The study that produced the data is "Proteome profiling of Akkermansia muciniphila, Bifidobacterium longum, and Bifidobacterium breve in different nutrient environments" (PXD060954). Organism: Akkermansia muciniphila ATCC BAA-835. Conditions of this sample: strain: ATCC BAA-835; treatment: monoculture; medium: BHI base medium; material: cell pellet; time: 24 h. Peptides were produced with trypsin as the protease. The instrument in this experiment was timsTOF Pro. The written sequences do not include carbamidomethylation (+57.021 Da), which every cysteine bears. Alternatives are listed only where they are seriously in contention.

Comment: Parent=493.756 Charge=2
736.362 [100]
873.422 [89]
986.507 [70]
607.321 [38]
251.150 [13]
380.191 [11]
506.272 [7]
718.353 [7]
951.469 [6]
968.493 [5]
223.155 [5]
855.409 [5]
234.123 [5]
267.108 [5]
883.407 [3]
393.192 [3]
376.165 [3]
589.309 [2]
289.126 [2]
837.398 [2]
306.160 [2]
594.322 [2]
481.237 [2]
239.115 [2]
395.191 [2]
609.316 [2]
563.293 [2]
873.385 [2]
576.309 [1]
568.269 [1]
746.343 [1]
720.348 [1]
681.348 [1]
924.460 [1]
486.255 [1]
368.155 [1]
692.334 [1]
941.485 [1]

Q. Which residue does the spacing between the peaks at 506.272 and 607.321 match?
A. They sit 101.049 apart, and that matches threonine (T) (residue mass 101.048).

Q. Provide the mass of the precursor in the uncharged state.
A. 985.497 Da, calculated as (m/z − 1.00728) × 2.

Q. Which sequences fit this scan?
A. LHETLSMR (confidence 0.99)

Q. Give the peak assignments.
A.
a2+	223.155
internal HE-CO	239.115
b2+	251.150
internal HE	267.108
y2+	306.160
internal HET	368.155
y3-NH3+	376.165
b3+	380.191
y3+	393.192
b4+	481.237
y4+	506.272
b5-H2O+	576.309
y5-H2O+	589.309
b5+	594.322
y5+	607.321
b6+	681.348
y6-H2O+	718.353
y6+	736.362
y7-H2O+	855.409
y7+	873.422
p+	986.507